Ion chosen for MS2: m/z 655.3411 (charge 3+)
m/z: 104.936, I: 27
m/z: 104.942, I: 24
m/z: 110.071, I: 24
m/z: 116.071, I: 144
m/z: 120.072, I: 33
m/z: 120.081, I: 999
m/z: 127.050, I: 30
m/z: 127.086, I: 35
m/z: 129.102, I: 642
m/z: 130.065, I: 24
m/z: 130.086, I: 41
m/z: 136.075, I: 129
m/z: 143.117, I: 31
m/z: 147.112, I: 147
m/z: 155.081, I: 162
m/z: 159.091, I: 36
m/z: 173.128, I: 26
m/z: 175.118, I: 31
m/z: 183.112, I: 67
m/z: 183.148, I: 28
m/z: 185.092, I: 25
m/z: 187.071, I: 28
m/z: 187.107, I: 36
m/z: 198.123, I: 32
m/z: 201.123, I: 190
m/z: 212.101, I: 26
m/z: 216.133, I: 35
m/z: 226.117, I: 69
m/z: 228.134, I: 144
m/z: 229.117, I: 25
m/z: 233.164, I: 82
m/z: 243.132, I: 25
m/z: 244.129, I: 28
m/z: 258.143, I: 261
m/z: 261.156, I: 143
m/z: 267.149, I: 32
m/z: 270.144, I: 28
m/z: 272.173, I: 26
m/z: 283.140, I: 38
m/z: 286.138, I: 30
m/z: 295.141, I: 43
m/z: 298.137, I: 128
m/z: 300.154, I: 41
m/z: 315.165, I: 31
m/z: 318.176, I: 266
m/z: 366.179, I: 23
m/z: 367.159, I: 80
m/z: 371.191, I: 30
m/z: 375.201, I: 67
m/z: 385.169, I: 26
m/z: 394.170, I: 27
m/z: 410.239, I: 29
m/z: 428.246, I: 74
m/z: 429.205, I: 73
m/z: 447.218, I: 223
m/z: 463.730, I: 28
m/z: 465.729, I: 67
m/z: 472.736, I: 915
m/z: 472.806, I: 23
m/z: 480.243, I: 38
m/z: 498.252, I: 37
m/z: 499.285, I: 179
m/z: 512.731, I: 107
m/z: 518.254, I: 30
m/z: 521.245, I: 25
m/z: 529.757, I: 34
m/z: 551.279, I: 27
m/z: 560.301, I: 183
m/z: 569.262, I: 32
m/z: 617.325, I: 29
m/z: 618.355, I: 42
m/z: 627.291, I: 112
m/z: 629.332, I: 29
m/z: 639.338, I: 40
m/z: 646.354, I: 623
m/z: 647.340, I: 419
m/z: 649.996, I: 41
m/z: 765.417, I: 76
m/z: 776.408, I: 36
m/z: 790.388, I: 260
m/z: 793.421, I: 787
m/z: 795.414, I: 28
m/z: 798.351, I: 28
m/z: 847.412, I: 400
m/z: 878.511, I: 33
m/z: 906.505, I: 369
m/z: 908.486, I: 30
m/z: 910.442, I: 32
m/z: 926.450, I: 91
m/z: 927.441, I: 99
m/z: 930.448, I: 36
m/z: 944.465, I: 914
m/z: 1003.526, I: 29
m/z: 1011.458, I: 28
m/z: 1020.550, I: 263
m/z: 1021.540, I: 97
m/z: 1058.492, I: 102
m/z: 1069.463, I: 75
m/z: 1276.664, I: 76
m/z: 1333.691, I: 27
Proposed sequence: KGELAFFLNPGE[Methyl]SLEGNK
Confidence: 0.90
Modifications: methylation on E12
Monoisotopic mass: 1963.0051 Da
Explained intensity: 76%
Cleavages seen: 14 of 17
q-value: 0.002
Source protein: Major vault protein alpha (mvpA, P34118)
Protein positions: 303-320
Measured neutral mass: 1963.001 Da
Order taken from the database: K1-E3, E12-S13
Annotated peaks: imm. F = 120.081, int PG-CO = 127.086, y1-H2O = 129.102, y1-NH3 = 130.086, y1 = 147.112, int PG = 155.081, int SL-CO = 173.128, int SL-H2O = 183.112, int GE = 187.071, int SL = 201.123, int NP = 212.101, int LN = 228.134, int EL = 243.132, y2-NH3 = 244.129, y2 = 261.156, int FF-CO = 267.149, int FF = 295.141, b3-NH3 = 298.137, int GEL = 300.154, b3 = 315.165, y3 = 318.176, int AFF = 366.179, int GELA = 371.191, int FLN = 375.201, int PGE[Methyl]S = 385.169, b4-H2O = 410.239, b4 = 428.246, y4-H2O = 429.205, y4 = 447.218, y9-H2O²⁺ = 463.730, y9²⁺ = 472.736, int PGE[Methyl]SL = 498.252, b5 = 499.285, y10-NH3²⁺ = 521.245, y10²⁺ = 529.757, y5 = 560.301, a6 = 618.355, int PGE[Methyl]SLE = 627.291, b6-NH3 = 629.332, b6 = 646.354, y7 = 790.388, b7 = 793.421, y8 = 847.412, a8 = 878.511, b8 = 906.505, y9-H2O = 926.450, y9-NH3 = 927.441, y9 = 944.465, b9-NH3 = 1003.526, b9 = 1020.550

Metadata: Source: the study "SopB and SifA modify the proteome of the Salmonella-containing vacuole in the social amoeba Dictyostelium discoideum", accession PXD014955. Species in the dataset: Dictyostelium discoideum and Salmonella enterica subsp. enterica serovar Typhimurium str. 14028S. Proteolytic enzyme: trypsin. Instrument: Q Exactive (fragmentation by HCD).